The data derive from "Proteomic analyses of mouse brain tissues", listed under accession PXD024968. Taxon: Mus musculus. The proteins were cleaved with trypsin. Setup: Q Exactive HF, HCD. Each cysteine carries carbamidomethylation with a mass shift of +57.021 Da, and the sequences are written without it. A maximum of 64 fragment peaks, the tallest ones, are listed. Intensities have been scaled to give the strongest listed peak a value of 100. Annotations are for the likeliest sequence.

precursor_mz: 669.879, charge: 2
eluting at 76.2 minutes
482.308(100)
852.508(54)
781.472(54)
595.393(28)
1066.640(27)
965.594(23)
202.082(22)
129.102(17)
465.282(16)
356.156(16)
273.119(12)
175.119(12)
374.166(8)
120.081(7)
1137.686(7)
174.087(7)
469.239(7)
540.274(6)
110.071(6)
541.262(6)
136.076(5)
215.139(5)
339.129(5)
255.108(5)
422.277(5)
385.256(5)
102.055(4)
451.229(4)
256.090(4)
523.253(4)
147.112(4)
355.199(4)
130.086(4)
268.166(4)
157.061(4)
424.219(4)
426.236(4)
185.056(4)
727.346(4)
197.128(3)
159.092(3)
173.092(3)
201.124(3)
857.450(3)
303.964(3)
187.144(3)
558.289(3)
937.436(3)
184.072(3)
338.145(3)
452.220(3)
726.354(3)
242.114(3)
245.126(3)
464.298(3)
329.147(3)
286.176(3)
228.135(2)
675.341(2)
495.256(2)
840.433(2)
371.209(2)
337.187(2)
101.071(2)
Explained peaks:
ion	m/z
y1+ +R	175.119
y3+ +PL	385.256
y4+ +P	482.308
y5+ +L	595.393
y6+ +W	781.472
y7+ +A	852.508
y8+ +L	965.594
y9+ +T	1066.640
y10+ +A	1137.686
b2+ +NS	202.082
b3+ +A	273.119
b4+ +T	374.166
b6+ +LA	558.289
b8+ +WL	857.450
y4-H2O+	464.298
y4-NH3+	465.282
b2-H2O+	184.072
b2-NH3+	185.056
b3-H2O+	255.108
b3-NH3+	256.090
b4-H2O+	356.156
b5-H2O+	469.239
b6-H2O+	540.274
b6-NH3+	541.262
b7-H2O+	726.354
b7-NH3+	727.346
a2+	174.087
a3+	245.126
int(AT)	173.092
int(TL-CO)	187.144
int(TL-H2O)	197.128
int(TL)	215.139
int(ATL-H2O)	268.166
int(ATL)	286.176
int(LAW)	371.209
imm. W	159.092
Best hit: NSATLAWLPPLR (very high, 99%)
Mods: none; Elemental formula: C62H99N17O16; Intensity explained: 81%; Protein: Titin (Ttn, A2ASS6); Taxon: Mus musculus; Neutral mass: 1337.743 Da; Order not shown by the fragments: N1-S2, P10-L11